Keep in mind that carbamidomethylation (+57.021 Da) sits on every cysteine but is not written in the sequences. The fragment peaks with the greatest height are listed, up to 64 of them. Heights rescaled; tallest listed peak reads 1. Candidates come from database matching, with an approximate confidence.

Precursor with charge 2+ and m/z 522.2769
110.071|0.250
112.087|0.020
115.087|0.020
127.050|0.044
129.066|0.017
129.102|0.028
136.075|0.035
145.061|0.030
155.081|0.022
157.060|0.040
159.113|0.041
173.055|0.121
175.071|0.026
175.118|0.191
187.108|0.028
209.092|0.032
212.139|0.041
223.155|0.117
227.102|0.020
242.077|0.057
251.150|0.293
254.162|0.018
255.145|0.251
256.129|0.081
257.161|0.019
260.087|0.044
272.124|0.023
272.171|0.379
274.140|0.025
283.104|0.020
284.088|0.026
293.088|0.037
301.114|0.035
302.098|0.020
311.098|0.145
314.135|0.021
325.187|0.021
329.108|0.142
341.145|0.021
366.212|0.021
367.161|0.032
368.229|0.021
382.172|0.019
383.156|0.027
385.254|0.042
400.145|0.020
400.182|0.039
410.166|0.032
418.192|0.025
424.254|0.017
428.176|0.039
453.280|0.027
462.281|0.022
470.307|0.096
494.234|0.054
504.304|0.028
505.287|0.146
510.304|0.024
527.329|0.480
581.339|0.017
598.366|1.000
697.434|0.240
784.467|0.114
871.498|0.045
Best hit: GDSSVAGPVVR
Confidence in the match: 0.99
Not ruled out: none in contention
Molecular formula: C43H74N14O16 | Monoisotopic mass: 1042.5407 Da | Precursor error: -1.4 ppm | Share of listed intensity explained: 55% | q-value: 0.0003 | Order taken from the database: G1-D2, P8-V10
Interpreted peaks: 175.118: y1; 470.307: y4; 527.329: y5; 598.366: y6; 697.434: y7; 784.467: y8; 871.498: y9; 173.055: b2; 260.087: b3; 257.161: y2-NH3; 453.280: y4-NH3; 510.304: y5-NH3; 581.339: y6-NH3; 242.077: b3-H2O; 329.108: b4-H2O; 428.176: b5-H2O; 145.061: a2; 129.066: internal AG; 155.081: internal GP; 157.060: internal SS-H2O; 159.113: internal SV-CO; 175.071: internal SS; 187.108: internal SV; 256.129: internal SSV-H2O; 274.140: internal SSV; 325.187: internal VAGP; 112.087: imm(R-NH3)

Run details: The study tests bulk oilseed protein isolates from rapeseed, cottonseed and soybean as cheap replacements for recombinant albumin in serum-free media for bovine muscle stem cells. The isolates were characterized by shotgun proteomics to relate their protein composition to their function in culture. Recorded for this sample: organism: Brassica napus; material: rapeseed protein isolate; extract: alkaline extraction, acid precipitation, soluble at pH 7.2, ultrafiltration 3 kDa. Proteolytic enzyme: trypsin. Instrument and fragmentation method: Orbitrap Exploris 480, HCD.